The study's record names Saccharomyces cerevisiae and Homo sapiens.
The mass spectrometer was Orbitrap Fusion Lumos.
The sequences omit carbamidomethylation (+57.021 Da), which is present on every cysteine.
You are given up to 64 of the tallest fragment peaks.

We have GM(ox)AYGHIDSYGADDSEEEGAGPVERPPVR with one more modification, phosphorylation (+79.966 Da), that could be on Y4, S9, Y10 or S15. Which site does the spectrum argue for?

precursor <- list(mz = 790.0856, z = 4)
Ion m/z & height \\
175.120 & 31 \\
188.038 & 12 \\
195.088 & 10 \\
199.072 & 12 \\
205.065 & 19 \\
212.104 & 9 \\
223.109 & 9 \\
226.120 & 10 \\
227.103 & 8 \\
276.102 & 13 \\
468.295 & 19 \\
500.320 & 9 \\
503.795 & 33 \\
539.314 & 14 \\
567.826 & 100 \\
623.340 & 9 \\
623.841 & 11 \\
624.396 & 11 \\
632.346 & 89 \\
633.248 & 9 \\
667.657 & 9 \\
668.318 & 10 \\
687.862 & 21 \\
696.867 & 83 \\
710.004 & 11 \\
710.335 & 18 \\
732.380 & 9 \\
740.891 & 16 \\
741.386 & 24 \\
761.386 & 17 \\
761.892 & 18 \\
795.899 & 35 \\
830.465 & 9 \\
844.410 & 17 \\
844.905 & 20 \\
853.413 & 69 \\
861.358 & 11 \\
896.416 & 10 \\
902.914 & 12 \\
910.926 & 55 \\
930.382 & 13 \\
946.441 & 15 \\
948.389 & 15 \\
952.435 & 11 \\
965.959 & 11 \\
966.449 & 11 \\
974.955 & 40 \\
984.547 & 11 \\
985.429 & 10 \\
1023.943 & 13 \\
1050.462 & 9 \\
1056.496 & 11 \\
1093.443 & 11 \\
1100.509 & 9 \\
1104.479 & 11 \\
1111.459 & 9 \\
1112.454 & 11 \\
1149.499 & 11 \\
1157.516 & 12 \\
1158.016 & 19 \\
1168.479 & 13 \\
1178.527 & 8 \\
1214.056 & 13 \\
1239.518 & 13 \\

GM(ox)AYGHIDSYGADDS(ph)EEEGAGPVERPPVR, modified at S15. The ion evidence from y19++ at 1023.943, b11 at 1168.479 and b12 at 1239.518 matches a modified S15 and not a modification on Y10. A modification at S15 accounts for b9 at 948.389, b11 at 1168.479 and b12 at 1239.518, whereas one at S9 does not. Take b9 at 948.389, b11 at 1168.479 and b12 at 1239.518: this evidence fits S15 and not Y4.

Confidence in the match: confident, 99%
Ions assigned:
567.826 → y11++
632.346 → y12++
696.867 → y13++
853.413 → y16-H3PO4++
910.926 → y17-H3PO4++
974.955 → y19-H3PO4++
795.899 → y15-H3PO4++
503.795 → y9++
175.120 → y1
687.862 → y13-H2O++
1158.016 → y22-H3PO4++ isotope
468.295 → y4
205.065 → b2
761.892 → y14++ isotope
761.386 → y14++
948.389 → b9
946.441 → y18-H3PO4++
539.314 → y10++
276.102 → b3
1214.056 → y23-H3PO4++
1168.479 → b11
1239.518 → b12
930.382 → b9-H2O
1023.943 → y19++
1157.516 → y22-H3PO4++
1093.443 → b10-H2O
861.358 → b8
624.396 → y5
1056.496 → y20-H3PO4++
1104.479 → b11-CH4SO
623.841 → y12-H2O++ isotope
1112.454 → b10 isotope
195.088 → internal GH
226.120 → internal AGP
623.340 → y12-H2O++
212.104 → b3-CH4SO
1111.459 → b10
633.248 → b6